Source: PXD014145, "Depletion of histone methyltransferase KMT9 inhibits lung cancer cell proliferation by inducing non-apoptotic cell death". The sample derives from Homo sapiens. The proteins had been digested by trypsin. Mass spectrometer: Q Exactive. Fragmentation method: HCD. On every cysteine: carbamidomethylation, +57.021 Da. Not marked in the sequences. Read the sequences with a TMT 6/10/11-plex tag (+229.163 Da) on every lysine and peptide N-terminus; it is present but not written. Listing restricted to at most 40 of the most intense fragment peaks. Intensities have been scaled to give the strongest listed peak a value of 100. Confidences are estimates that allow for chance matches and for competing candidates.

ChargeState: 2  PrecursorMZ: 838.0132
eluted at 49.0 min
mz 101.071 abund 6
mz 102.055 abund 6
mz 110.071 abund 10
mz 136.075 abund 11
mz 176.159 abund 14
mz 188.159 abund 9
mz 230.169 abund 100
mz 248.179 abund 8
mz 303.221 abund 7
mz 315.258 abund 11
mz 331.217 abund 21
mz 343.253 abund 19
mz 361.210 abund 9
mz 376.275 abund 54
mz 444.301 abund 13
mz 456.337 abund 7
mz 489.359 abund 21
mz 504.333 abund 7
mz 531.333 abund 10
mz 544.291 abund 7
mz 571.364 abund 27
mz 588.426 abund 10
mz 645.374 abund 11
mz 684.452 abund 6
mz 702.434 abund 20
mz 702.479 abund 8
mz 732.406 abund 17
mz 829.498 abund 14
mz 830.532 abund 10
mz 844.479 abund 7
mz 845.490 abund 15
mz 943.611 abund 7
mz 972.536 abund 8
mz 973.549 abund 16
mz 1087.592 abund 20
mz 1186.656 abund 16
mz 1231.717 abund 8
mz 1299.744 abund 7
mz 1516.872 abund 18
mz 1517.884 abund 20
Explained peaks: imm(Q) (101.071) | intact tag (230.169) | a1 (303.221) | b1 (331.217) | y1 (376.275) | b2 (444.301) | y2 (489.359) | b3 (531.333) | y3 (588.426) | b4 (645.374) | b5 (732.406) | parent-NH3²⁺ (829.498) | y5 (830.532) | b6 (845.490) | y6 (943.611) | b7 (973.549) | b8 (1087.592) | b9 (1186.656) | y9 (1231.717) | b10 (1299.744)
Best candidate: TLSNSLQNVIK [almost certain, 99%]
Molecular formula: C68[13C]8H133N17[15N]2O22
Precursor mass error: +2.2 ppm
Share of listed intensity explained: 62%
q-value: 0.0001
Taxon: Homo sapiens
Observed mass: 1674.012 Da
Probable second peptide in the scan: LIDLCQPTQK, 2+, precursor 837.49. Ions: b2 (456.337) | y2 (504.333) | b3 (571.364) | b4 (684.452) | y4 (702.434) | b5 (844.479) | b6 (972.536)